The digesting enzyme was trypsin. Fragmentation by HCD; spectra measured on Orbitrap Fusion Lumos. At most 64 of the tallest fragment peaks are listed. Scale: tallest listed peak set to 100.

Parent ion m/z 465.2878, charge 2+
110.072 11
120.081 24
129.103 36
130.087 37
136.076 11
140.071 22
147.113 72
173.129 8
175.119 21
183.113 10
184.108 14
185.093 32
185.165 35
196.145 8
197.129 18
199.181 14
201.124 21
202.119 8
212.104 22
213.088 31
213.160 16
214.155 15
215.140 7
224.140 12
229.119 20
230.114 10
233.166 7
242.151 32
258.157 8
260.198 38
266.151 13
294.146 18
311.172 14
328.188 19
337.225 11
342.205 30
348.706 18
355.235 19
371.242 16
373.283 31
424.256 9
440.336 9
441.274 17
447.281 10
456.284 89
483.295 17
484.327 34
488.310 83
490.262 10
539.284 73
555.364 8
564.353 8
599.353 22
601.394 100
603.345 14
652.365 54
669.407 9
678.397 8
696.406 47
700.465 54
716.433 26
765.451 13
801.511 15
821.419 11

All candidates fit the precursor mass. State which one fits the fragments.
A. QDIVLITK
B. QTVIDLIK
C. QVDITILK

The answer is B, QTVIDLIK. Ion matches (b and y): 2 for A, 8 for B and 4 for C.

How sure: 0.99
Interpreted peaks:
y1-H2O	129.103
y1-NH3	130.087
y1	147.113
int(TV-CO)	173.129
int(TV-H2O)	183.113
int(VI-CO)	185.165
int(TV)	201.124
a2	202.119
b2-H2O	212.104
b2-NH3	213.088
int(VI)	213.160
int(ID)	229.119
b2	230.114
y2	260.198
b3-H2O	311.172
int(VID)	328.188
int(IDL)	342.205
y3	373.283
b4-H2O	424.256
int(VIDL)	441.274
prec-H2O^2	456.284
y4	488.310
b5-H2O	539.284
y5	601.394
b6-H2O	652.365
y6	700.465
b7-H2O	765.451
y7	801.511